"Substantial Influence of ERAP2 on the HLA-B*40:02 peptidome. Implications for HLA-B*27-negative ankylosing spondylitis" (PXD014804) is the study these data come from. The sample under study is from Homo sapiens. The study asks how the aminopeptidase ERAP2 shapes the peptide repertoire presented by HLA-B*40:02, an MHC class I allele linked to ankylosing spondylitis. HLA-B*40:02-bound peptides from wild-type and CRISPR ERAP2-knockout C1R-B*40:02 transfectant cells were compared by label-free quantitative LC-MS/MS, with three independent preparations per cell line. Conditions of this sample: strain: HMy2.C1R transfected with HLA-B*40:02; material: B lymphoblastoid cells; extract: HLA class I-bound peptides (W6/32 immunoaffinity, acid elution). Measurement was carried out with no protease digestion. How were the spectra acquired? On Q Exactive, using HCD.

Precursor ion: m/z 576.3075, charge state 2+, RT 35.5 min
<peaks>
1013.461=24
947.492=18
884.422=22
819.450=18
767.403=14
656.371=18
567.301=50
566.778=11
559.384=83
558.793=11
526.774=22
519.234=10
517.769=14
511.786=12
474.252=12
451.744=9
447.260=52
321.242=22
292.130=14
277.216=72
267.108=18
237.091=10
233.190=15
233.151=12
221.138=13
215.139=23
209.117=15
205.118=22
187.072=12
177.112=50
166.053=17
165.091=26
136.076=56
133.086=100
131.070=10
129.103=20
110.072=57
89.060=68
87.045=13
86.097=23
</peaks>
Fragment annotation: 86.10 = immonium L/I, 136.08 = immonium Y, 205.12 = y2, 447.26 = y7^2, 474.25 = b7^2, 511.79 = y8^2, 517.77 = b8^2, 567.30 = parent-18^2, 656.37 = b5, 819.45 = b6, 947.49 = b7
Shortlist:
1. EERKIYQSV	99%
Modifications: none; Formula: C50H82N14O17; Calculated mass: 1150.5982 Da; Precursor mass error: +1.9 ppm; Backbone bonds with an ion: 6 of 8; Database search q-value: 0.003; Taxon: Homo sapiens; Stretches of unproven order: R3-I5